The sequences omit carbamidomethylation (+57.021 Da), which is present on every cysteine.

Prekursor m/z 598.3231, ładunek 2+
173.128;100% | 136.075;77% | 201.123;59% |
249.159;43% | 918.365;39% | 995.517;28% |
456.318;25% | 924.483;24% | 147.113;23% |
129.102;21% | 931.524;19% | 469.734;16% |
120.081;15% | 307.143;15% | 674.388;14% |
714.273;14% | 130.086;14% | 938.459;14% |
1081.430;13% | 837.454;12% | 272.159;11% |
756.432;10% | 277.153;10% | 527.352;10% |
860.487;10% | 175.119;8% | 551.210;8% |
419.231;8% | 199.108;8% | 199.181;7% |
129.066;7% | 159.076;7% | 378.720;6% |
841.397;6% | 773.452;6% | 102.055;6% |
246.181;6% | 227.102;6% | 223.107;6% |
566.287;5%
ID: SLASYM[Oxidation]APLVK (confidence 0.99)
Mods: oxidation on M6; Elemental formula: C54H90N12O16S; Calculated mass: 1194.6318 Da; Precursor mass error: -0.2 ppm; Matched intensity: 64%; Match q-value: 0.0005; Source protein: Uncharacterized protein (AXG93_3483s1150, A0A176WCM8); Position in protein: 166-176; Organism: Marchantia polymorpha; Measured neutral mass: 1194.632 Da; Order not fixed by the main ion series: S1-L2, P8-L9
Annotated peaks: y1-H2O+ = 129.10; y1-NH3+ = 130.09; Imm-Y = 136.08; y1+ = 147.11; internal AS = 159.08; a2+ = 173.13; b2+ = 201.12; y2+ = 246.18; b3+ = 272.16; y7++ = 419.23; y4+ = 456.32; y5+ = 527.35; y6+ = 674.39; y7-CH4SO+ = 773.45; y7+ = 837.45; y8-CH4SO+ = 860.49; y8+ = 924.48; y9-CH4SO+ = 931.52; y9+ = 995.52
Likely co-fragmented peptide: IYGFYDECK (2+), giving b2+ = 277.15; y2+ = 307.14; y4+ = 551.21; y5+ = 714.27; y7+ = 918.37; y8+ = 1081.43

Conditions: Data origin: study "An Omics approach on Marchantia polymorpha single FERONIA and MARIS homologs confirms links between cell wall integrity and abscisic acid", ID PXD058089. Organism(s): Marchantia polymorpha. Experimental condition: run type: fraction series; material: thallus with rhizoids; pooled conditions: Tak-1, Tak-2, Mpfer-1, Mpmri-1; extract: strong cation exchange fractionation; fraction: SCX fraction 5. The sample was digested using trypsin. The instrument was Q Exactive Plus, and the fragmentation method was HCD.